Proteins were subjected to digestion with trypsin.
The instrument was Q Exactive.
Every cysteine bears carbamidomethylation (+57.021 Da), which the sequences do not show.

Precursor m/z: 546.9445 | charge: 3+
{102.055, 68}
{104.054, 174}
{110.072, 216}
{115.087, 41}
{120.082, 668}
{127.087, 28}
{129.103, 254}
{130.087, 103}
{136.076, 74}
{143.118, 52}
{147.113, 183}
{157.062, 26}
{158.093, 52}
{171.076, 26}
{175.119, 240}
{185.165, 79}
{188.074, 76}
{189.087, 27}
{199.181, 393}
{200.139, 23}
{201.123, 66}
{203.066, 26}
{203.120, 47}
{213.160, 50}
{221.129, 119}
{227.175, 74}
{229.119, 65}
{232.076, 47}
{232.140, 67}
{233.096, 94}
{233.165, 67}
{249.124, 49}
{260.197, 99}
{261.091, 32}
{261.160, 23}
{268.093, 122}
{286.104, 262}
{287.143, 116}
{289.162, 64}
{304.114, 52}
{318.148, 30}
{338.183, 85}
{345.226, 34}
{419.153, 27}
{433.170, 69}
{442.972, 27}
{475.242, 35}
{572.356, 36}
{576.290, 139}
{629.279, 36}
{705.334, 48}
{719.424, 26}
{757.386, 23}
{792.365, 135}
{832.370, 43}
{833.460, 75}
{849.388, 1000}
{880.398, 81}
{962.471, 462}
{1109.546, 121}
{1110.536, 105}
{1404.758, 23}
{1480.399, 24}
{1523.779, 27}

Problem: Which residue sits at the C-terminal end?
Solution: Arginine, i.e. R.

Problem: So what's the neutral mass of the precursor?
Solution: 1637.812 Da [(m/z − 1.00728) × 3].

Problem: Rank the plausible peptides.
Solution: ILDSTFLGSETHYR, 0.99

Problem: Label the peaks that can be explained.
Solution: 102.055: Imm-E; 110.072: Imm-H; 120.082: Imm-F; 136.076: Imm-Y; 158.093: y1-17; 171.076: ST-18 internal; 175.119: y1; 189.087: ST internal; 199.181: a2; 201.123: LD-28 internal; 203.066: DS internal; 221.129: TF-28 internal; 227.175: b2; 229.119: LD internal; 233.165: FL-28 internal; 249.124: TF internal; 261.160: FL internal; 286.104: DST-18 internal; 304.114: DST internal; 338.183: y2; 475.242: y3; 576.290: y4; 705.334: y5; 792.365: y6; 849.388: y7; 962.471: y8; 1109.546: y9

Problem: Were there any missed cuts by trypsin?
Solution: Zero.

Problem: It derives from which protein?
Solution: ABC transporter ATP-binding protein (FUT82_08715, A0AAE6M7N5, Treponema phagedenis), residues 286 to 299; it is shared, with other genes numbering 1.

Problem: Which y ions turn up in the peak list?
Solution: y1, y2, y3, y4, y5, y6, y7, y8 and y9.

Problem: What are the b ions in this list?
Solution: b2.